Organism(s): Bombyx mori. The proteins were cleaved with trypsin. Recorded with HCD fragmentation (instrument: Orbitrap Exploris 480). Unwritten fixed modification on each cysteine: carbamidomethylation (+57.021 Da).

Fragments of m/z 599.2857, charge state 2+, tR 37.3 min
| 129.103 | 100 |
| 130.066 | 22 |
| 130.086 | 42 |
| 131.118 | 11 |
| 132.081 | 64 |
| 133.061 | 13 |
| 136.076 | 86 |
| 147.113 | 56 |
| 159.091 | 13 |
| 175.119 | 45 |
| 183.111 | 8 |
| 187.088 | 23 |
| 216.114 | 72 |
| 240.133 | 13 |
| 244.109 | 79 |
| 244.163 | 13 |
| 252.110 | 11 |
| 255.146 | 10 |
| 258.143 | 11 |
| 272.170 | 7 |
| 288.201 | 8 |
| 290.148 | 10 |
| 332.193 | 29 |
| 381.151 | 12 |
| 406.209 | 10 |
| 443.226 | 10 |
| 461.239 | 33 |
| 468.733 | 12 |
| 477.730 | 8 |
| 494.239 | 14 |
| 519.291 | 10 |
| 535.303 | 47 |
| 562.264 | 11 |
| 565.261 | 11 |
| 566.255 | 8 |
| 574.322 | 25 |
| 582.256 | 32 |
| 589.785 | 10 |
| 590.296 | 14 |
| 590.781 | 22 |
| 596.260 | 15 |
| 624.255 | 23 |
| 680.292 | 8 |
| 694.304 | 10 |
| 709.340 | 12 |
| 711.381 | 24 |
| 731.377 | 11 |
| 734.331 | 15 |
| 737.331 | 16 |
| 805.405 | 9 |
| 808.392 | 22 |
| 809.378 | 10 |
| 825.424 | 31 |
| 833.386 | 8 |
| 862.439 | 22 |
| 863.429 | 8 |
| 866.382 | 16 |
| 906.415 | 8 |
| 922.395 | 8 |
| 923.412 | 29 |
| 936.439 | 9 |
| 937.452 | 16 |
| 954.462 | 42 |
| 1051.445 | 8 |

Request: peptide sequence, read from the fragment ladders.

Given a precursor m/z of 599.2857 and a charge of 2+, the neutral mass equals 1196.557 Da.

y ions, from the C-terminus, starting at water plus a proton (19.018):
y1 147.113: +128.095 = K
y3 332.193: +185.080 = a gap consistent with A + N, or G + Q
y4 461.239: +129.046 = E
y5 574.322: +113.083 = L/I
y6 711.381: +137.059 = H
y7 825.424: +114.043 = N
y8 954.462: +129.038 = E
Last y ion to MH+: 243.10 = a gap consistent with D + K, or D + Q, or E + N, or G + W

We read the b series from the N-terminus, starting from a proton (1.007):
b2 244.109: +243.102 = a gap consistent with D + Q, or E + N, or G + W
b? 624.255: +380.146 = a gap, left open
b? 737.331: +113.076 = L/I
b? 866.382: +129.051 = E
b? 923.412: +57.030 = G
What is left from the last b ion to MH+ less water: 256.14 = a gap consistent with K + Q

The complement of y 147.113 lies 128.05 from b 923.412: Q

These steps get as far as <243.102>ENHLEGQK, leaving the gaps open. Mass does not tell L from I, so L stands for either.

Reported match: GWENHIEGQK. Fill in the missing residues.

Gap 243.102 -> GW (243.101)
The peptide's calculated mass is 1196.557 Da.

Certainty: very high, 99%
Marked peaks:
147.113 y1
332.193 y3
461.239 y4
574.322 y5
711.381 y6
825.424 y7
954.462 y8
244.109 b2
624.255 b5
737.331 b6
866.382 b7
923.412 b8
129.103 y1-H2O
130.086 y1-NH3
258.143 y2-NH3
443.226 y4-H2O
808.392 y7-NH3
468.733 y8-H2O^2
562.264 y9-NH3^2
216.114 a2
596.260 a5
709.340 a6
252.110 internal NH
381.151 internal ENH
494.239 internal ENHI
159.091 imm. W